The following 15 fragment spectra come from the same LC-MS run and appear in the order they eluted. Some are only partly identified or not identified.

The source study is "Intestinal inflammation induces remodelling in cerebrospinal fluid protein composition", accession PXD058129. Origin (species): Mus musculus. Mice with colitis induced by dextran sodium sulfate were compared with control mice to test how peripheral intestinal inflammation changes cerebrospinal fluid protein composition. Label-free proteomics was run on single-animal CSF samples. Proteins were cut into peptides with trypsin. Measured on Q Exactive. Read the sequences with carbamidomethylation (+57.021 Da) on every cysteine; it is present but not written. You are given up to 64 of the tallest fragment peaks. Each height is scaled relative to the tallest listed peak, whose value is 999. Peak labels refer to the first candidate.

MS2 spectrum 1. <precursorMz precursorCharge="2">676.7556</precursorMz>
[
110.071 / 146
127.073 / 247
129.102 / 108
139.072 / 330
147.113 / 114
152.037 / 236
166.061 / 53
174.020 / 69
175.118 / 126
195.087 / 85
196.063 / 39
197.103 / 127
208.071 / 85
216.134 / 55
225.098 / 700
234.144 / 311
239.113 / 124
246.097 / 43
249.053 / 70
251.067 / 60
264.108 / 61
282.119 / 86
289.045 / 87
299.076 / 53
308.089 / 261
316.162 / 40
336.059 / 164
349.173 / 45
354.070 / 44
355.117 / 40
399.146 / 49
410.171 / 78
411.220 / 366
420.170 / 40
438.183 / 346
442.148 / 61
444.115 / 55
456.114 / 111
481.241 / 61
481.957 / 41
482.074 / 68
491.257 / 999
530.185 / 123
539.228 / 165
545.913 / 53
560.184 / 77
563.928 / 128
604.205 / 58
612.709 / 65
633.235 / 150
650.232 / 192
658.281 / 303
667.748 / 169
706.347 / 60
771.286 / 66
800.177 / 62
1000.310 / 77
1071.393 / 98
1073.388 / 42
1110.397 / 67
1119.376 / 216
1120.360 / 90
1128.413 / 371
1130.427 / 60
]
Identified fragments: y(1) = 147.113, y(2) = 234.144, y(3) = 349.173, y(8) = 771.286, y(12) = 1071.393, y(13) = 1128.413, y(14)++ = 633.235, b(2) = 225.098, b(3) = 282.119, b(13) = 1119.376, b(13)++ = 560.184, y(1)-H2O = 129.102, y(2)-H2O = 216.134, y(13)-H2O = 1110.397, b(3)-H2O = 264.108, a(2) = 197.103, parent-H2O++ = 667.748, imm(H) = 110.071
Ranking:
1. SHGGAGDNGGGDDSK plus a sodium ion in place of a proton (+21.982 Da), site not determined [fairly confident]

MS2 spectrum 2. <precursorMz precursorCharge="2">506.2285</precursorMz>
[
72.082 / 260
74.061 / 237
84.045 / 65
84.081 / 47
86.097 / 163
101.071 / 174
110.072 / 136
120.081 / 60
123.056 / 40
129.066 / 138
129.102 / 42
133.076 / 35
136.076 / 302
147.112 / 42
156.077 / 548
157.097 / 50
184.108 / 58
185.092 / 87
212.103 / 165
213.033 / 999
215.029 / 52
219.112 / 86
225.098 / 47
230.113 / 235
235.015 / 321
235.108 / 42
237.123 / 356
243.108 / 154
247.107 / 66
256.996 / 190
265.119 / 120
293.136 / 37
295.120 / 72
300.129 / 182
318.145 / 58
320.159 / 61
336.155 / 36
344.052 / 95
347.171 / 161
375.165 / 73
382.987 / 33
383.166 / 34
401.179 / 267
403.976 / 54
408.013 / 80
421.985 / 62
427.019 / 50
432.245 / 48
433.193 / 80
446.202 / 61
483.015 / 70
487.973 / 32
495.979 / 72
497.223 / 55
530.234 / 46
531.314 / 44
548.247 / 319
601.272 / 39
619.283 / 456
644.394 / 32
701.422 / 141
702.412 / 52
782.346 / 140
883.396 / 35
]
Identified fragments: y(1) = 156.077, y(2) = 243.108, y(3) = 300.129, y(4) = 401.179, y(5) = 548.247, y(6) = 619.283, y(7) = 782.346, y(8) = 883.396, b(2) = 129.066, b(3) = 230.113, y(2)-H2O = 225.098, y(4)-H2O = 383.166, y(5)-H2O = 530.234, y(6)-H2O = 601.272, y(8)-H2O++ = 433.193, b(3)-H2O = 212.103, b(4)-H2O = 375.165, b(5)-H2O = 446.202, a(2) = 101.071, parent-H2O++ = 497.223, int AF = 219.112, int YA = 235.108, int TY-CO = 237.123, int TY-H2O = 247.107, int TY = 265.119, int ATY-H2O = 318.145, int AFT = 320.159, int ATY = 336.155, imm(T) = 74.061, imm(H) = 110.072, imm(F) = 120.081, imm(Y) = 136.076
Ranking:
1. GATYAFTGSH [confident]

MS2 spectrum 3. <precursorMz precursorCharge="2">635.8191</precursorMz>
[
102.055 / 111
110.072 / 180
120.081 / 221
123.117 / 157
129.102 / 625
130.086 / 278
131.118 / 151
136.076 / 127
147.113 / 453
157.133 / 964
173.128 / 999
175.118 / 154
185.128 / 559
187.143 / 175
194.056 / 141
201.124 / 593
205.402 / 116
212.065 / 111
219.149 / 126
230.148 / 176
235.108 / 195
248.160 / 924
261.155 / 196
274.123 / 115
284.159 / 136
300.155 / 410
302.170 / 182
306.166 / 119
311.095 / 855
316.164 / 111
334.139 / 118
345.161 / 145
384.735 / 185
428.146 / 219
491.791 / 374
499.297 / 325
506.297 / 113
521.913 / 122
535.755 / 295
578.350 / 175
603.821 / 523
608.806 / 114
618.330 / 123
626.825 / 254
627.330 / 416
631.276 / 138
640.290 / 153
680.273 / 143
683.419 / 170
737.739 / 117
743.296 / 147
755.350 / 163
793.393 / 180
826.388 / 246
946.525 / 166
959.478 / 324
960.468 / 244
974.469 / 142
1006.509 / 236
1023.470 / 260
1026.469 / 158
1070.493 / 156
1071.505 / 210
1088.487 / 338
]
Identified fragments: y(1) = 147.113, y(2) = 248.160, y(6) = 743.296, y(9)++ = 535.755, b(2) = 201.124, b(3) = 302.170, b(9) = 1023.470, y(1)-H2O = 129.102, y(1)-NH3 = 130.086, y(2)-H2O = 230.148, y(9)-CH4SO = 1006.509, b(3)-H2O = 284.159, b(9)-CH4SO = 959.478, a(2) = 173.128, parent-CH4SO++ = 603.821
Ranking:
1. SLTLLM[Oxidation]NPDTK with a sodium ion in place of a proton (+21.982 Da) (unlocalised) [fairly confident]

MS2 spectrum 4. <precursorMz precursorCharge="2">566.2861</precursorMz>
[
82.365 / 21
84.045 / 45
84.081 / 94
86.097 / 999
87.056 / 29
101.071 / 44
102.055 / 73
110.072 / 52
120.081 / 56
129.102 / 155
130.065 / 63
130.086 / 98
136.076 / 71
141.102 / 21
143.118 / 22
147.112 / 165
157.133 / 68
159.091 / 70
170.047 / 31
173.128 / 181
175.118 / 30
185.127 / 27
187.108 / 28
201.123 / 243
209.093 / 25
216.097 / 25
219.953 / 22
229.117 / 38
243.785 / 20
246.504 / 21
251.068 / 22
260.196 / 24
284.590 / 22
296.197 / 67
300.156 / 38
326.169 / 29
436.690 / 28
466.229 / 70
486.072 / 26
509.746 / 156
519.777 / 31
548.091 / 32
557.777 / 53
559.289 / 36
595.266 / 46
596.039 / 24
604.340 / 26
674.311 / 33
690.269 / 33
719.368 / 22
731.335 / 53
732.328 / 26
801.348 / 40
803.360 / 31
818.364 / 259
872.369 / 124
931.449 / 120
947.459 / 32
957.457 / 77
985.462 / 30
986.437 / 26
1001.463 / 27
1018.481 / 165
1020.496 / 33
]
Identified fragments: y(1) = 147.112, y(2) = 260.196, y(5) = 674.311, y(6) = 731.335, y(7) = 818.364, y(8) = 931.449, y(8)++ = 466.229, y(9) = 1018.481, y(9)++ = 509.746, b(2) = 201.123, b(6) = 595.266, b(8) = 872.369, b(9) = 985.462, y(1)-H2O = 129.102, y(1)-NH3 = 130.086, y(9)-NH3 = 1001.463, b(3)-H2O = 296.197, a(2) = 173.128, a(9) = 957.457, parent-NH3++ = 557.777, imm(K-NH3) = 84.081, imm(L/I) = 86.097, imm(N) = 87.056, imm(Y) = 136.076
Ranking:
1. LSISGDYNLK + a sodium ion in place of a proton (+21.982 Da) (site open) [fairly confident]

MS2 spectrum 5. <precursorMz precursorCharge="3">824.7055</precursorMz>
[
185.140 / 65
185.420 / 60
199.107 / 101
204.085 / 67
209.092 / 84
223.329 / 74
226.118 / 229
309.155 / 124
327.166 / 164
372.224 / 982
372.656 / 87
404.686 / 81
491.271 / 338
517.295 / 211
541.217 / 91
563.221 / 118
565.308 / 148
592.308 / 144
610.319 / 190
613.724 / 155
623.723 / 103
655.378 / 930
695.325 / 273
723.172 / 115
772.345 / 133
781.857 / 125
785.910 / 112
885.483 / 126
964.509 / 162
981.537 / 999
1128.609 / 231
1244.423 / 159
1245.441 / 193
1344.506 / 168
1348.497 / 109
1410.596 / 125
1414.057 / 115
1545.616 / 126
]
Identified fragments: y(3) = 372.224, y(6) = 655.378, y(9) = 981.537, y(9)++ = 491.271, y(10) = 1128.609, b(10) = 1245.441, b(11) = 1344.506, y(9)-NH3 = 964.509, int PT = 199.107, int QP = 226.118, int PTQ-H2O = 309.155, int PTQ = 327.166, int PTQPSV = 610.319
Ranking:
1. YCNMETGQTCVFPTQPSVPQK [fairly confident]

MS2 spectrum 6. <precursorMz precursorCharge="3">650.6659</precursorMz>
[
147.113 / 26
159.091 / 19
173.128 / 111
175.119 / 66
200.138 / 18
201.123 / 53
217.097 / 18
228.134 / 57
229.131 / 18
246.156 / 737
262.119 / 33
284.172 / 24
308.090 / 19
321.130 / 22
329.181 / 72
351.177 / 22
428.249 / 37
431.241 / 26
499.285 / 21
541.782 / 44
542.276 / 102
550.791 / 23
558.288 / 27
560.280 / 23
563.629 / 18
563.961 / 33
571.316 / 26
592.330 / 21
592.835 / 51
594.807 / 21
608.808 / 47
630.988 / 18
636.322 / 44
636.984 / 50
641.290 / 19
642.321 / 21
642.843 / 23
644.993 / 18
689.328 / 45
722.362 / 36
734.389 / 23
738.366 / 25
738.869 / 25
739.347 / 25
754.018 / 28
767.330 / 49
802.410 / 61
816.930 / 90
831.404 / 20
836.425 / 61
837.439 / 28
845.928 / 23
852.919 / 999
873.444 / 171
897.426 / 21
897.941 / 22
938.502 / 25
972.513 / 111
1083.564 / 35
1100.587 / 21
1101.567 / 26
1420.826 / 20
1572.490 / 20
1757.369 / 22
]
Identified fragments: y(1) = 175.119, y(2) = 246.156, y(5) = 571.316, y(6) = 734.389, y(10)++ = 592.330, y(15)+++ = 563.629, b(2) = 262.119, b(7) = 767.330, b(11)++ = 608.808, b(13)++ = 738.869, b(15)++ = 852.919, y(2)-NH3 = 229.131, y(7)-NH3 = 873.444, y(13)-NH3++ = 738.366, y(15)-NH3++ = 836.425, parent-NH3+++ = 644.993, int VT-CO = 173.128, int VT = 201.123, y(15)+++ isotope = 563.961
Ranking:
1. FNPVTGEVPPRYPLDAR, carrying a sodium ion in place of a proton (+21.982 Da) at an undetermined site [tentative]

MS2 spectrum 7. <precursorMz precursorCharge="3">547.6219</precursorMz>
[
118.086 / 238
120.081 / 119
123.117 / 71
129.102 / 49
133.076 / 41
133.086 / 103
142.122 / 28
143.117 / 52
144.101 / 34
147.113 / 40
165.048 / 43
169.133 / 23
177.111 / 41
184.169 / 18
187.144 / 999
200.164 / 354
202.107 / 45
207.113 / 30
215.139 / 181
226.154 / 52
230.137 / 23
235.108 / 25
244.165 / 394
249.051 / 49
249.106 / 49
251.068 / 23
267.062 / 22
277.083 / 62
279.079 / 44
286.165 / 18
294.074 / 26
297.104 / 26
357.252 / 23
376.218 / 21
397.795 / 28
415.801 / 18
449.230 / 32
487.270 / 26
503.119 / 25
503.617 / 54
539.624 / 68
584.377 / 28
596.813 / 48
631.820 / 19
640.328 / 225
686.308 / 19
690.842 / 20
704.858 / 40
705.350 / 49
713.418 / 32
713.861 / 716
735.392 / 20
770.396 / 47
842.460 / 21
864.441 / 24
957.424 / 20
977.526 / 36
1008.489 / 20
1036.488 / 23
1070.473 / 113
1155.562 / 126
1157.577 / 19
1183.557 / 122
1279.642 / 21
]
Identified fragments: y(1) = 147.113, y(2) = 244.165, y(3) = 357.252, y(5) = 584.377, y(6) = 713.418, y(7) = 864.441, y(8) = 977.526, y(10)++ = 596.813, y(11) = 1279.642, y(11)++ = 640.328, y(12)++ = 713.861, y(13)++ = 770.396, b(2) = 215.139, y(1)-H2O = 129.102, y(2)-H2O = 226.154, y(11)-NH3++ = 631.820, y(12)-H2O++ = 704.858, y(12)-NH3++ = 705.350, a(2) = 187.144, int FS-CO = 207.113, int FS = 235.108, imm(F) = 120.081
Ranking:
1. TLFSSQIEELNLPK and a sodium ion in place of a proton (+21.982 Da), position not fixed by the fragments [fairly confident]

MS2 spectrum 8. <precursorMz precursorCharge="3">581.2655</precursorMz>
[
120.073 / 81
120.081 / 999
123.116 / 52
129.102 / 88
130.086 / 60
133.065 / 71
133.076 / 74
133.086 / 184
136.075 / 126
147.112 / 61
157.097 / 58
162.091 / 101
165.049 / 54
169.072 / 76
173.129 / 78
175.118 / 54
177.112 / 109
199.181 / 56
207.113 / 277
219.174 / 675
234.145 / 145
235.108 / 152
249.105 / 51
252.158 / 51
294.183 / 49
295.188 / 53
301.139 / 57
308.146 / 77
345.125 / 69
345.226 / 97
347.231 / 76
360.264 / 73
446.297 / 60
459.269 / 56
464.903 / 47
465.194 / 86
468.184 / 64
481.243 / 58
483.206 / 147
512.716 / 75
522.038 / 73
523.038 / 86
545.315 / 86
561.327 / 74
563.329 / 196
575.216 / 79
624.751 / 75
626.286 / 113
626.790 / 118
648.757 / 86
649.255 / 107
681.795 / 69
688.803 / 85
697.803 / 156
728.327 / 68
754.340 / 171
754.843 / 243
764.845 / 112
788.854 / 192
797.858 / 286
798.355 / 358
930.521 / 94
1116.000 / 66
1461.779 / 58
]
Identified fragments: y(1) = 147.112, y(2) = 234.145, y(3) = 347.231, y(4) = 446.297, y(5) = 561.327, y(6) = 728.327, y(12)++ = 697.803, y(13)++ = 754.340, y(14)++ = 797.858, b(2) = 235.108, y(1)-H2O = 129.102, y(1)-NH3 = 130.086, y(12)-H2O++ = 688.803, y(14)-H2O++ = 788.854, a(2) = 207.113, imm(F) = 120.081, imm(Y) = 136.075, y(13)++ isotope = 754.843, y(14)++ isotope = 798.355
Ranking:
1. FSISTDYSLEDVLSK with a calcium ion in place of two protons (+37.947 Da); the site is not settled [fairly confident]

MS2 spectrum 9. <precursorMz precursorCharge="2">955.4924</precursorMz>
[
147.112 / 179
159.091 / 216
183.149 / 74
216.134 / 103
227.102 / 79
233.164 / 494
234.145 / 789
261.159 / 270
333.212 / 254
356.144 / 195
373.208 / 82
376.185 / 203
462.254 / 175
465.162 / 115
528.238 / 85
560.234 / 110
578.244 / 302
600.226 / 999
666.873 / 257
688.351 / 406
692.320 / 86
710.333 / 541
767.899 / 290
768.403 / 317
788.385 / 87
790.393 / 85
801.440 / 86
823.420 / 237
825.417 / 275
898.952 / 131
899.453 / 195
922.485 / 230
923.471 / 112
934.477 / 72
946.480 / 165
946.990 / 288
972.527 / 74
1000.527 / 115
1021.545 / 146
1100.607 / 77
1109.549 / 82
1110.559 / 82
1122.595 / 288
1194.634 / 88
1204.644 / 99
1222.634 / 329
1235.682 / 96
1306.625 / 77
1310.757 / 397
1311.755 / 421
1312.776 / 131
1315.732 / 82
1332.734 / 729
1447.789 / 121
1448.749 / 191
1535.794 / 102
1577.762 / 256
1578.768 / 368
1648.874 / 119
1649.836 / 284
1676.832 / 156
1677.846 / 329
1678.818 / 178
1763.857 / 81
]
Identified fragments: no assignments
Ranking: unidentified

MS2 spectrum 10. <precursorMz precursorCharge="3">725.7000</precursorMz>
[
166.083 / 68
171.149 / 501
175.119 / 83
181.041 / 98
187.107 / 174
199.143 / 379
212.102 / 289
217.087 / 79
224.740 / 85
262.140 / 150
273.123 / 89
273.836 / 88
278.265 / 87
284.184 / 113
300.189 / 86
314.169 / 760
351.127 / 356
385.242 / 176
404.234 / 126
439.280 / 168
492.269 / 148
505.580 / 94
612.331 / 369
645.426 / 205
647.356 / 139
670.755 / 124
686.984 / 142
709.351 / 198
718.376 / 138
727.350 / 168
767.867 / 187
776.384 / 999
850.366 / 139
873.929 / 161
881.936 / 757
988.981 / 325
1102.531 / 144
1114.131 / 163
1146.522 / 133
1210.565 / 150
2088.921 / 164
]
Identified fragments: y(2) = 262.140, y(6) = 718.376, y(13)++ = 776.384, y(15)++ = 881.936, y(17)++ = 988.981, b(2) = 199.143, b(3) = 314.169, b(10) = 1102.531, y(13)-NH3++ = 767.867, a(2) = 171.149, int PN = 212.102
Ranking:
1. VVDVPNPPFDLELTNQLDK with a sodium ion in place of a proton (+21.982 Da); the site is not settled [tentative]

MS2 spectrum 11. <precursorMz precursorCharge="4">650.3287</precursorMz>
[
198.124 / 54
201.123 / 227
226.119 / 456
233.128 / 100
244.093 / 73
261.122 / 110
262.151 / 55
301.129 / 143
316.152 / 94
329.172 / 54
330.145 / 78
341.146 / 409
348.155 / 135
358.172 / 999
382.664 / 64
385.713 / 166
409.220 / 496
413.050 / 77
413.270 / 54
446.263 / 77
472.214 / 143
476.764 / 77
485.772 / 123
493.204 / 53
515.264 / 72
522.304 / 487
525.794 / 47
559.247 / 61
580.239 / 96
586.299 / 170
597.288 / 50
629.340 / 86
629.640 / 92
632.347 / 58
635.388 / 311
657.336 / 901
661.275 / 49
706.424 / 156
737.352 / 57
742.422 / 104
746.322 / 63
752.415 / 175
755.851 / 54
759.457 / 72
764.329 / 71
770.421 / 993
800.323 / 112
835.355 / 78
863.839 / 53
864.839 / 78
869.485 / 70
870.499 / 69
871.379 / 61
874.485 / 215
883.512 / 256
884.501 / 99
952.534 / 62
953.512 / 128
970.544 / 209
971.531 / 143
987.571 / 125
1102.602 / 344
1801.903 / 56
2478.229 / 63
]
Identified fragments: y(2) = 261.122, y(3) = 358.172, y(4) = 472.214, y(5) = 559.247, b(2) = 301.129, b(4) = 515.264, b(5) = 586.299, b(6) = 657.336, b(6)++ = 329.172, b(7) = 770.421, b(7)++ = 385.713, b(8) = 883.512, b(9) = 970.544, b(9)++ = 485.772, y(2)-NH3 = 244.093, y(3)-NH3 = 341.146, b(7)-H2O = 752.415, b(9)-H2O = 952.534, b(9)-H2O++ = 476.764, a(6) = 629.340, a(7) = 742.422, int PQ-CO = 198.124, int LS = 201.123, int PQ = 226.119, int SPY-H2O = 330.145, int SPY = 348.155
Ranking:
1. HYTIAALLSPYSYSTTAVVSNPQN via the M+1 peak [fairly confident]

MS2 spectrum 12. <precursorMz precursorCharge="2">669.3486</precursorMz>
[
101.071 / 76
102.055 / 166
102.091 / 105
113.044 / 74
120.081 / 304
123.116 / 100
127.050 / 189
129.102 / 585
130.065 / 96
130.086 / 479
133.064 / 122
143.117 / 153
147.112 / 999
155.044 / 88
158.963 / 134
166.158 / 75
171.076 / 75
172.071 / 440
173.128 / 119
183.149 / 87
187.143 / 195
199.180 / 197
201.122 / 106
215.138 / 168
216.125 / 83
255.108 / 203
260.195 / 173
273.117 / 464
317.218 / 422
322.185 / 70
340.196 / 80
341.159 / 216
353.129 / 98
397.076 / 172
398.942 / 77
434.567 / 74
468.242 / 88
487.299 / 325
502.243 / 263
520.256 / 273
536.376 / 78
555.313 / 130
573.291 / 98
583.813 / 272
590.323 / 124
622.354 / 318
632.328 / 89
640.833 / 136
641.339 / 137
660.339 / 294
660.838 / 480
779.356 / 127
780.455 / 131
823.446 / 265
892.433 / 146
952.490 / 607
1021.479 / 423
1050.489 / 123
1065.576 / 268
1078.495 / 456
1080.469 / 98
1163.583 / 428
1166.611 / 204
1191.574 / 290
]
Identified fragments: y(1) = 147.112, y(2) = 260.195, y(3) = 317.218, y(7) = 823.446, y(8) = 952.490, y(9) = 1065.576, y(10) = 1166.611, y(10)++ = 583.813, y(11)++ = 640.833, b(2) = 172.071, b(3) = 273.117, b(7) = 779.356, b(8) = 892.433, b(9) = 1021.479, b(10) = 1078.495, b(11) = 1191.574, y(1)-H2O = 129.102, y(1)-NH3 = 130.086, y(8)-NH3++ = 468.242, y(11)-NH3++ = 632.328, b(2)-NH3 = 155.044, b(3)-H2O = 255.108, a(11) = 1163.583, parent-H2O++ = 660.339, parent-NH3++ = 660.838, int TL-CO = 187.143, int TL = 215.138, imm(E) = 102.055, y(11)++ isotope = 641.339
Ranking:
1. GNTLEEILEGLK with a sodium ion in place of a proton (+21.982 Da); the site is not settled [fairly confident]

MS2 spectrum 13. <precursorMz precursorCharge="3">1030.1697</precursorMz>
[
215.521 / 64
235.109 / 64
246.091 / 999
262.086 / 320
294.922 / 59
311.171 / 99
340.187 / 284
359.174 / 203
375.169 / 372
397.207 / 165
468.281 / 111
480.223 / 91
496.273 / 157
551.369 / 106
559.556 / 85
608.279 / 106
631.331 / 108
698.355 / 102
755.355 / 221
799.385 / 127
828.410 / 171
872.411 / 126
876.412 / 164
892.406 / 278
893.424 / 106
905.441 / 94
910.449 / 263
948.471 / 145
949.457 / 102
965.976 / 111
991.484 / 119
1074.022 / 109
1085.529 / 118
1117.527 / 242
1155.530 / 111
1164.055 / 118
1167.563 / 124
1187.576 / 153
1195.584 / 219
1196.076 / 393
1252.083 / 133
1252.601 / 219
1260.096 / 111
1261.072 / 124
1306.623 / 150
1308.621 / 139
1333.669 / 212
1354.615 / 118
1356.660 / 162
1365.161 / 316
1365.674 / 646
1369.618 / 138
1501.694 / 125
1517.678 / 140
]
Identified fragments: y(4) = 480.223, y(5) = 608.279, y(6) = 755.355, y(7) = 892.406, y(8) = 991.484, y(11) = 1369.618, y(16)++ = 965.976, y(18)++ = 1074.022, y(19)++ = 1117.527, y(21)++ = 1195.584, y(22)++ = 1260.096, y(24)++ = 1365.161, y(24)+++ = 910.449, b(2) = 246.091, b(3) = 359.174, b(6) = 698.355, y(7)-CH4SO = 828.410, y(19)-CH4SO++ = 1085.529, y(24)-NH3++ = 1356.660, int PLE = 340.187, int PLEG = 397.207, int PLEGV = 496.273, y(21)++ isotope = 1196.076, y(24)++ isotope = 1365.674
Ranking:
1. MNLPLEGVSTDSTLLFNTYVHFQGTM[Oxidation]R via the M+1 peak [confident]

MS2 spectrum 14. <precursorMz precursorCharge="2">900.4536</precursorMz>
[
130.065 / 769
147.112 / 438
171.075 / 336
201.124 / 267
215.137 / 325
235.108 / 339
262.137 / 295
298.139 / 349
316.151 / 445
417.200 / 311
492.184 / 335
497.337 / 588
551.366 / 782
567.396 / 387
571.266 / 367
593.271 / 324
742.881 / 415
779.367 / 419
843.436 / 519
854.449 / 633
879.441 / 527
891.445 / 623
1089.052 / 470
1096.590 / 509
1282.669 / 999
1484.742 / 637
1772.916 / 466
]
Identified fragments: y(1) = 147.112, y(5) = 571.266, y(8) = 854.449, y(10) = 1096.590, y(11) = 1282.669, y(13) = 1484.742, y(13)++ = 742.881, b(3) = 316.151, b(4) = 417.200, b(3)-H2O = 298.139, parent-H2O++ = 891.445, int SI = 201.124, int IT = 215.137
Ranking:
1. DSITTWEILAVSLSDK, carrying a sodium ion in place of a proton (+21.982 Da) at an undetermined site [tentative]

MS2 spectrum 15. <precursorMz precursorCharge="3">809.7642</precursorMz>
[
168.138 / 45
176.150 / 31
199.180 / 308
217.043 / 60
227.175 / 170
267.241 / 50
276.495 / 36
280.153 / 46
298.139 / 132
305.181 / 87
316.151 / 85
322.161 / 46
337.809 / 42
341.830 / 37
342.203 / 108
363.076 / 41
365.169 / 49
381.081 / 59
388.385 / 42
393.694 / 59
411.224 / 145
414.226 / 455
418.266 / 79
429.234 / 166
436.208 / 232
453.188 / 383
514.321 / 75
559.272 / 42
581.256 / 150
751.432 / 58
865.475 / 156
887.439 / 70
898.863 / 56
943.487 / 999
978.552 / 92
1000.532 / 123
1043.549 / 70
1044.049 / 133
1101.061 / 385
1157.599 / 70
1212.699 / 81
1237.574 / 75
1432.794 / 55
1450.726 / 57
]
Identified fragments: y(3) = 305.181, y(4) = 418.266, y(7) = 751.432, y(8) = 865.475, y(9) = 978.552, y(17)++ = 943.487, y(19)++ = 1043.549, y(20)++ = 1101.061, y(21)++ = 1157.599, b(2) = 227.175, b(3) = 342.203, b(4) = 429.234, b(11) = 1237.574, b(4)-H2O = 411.224, a(2) = 199.180, int LDS-H2O = 298.139, int LDS = 316.151, y(19)++ isotope = 1044.049
Ranking:
1. LLDSLPSDTCLVLLNAVYLSAK, carrying a sodium ion in place of a proton (+21.982 Da) at an undetermined site [fairly confident]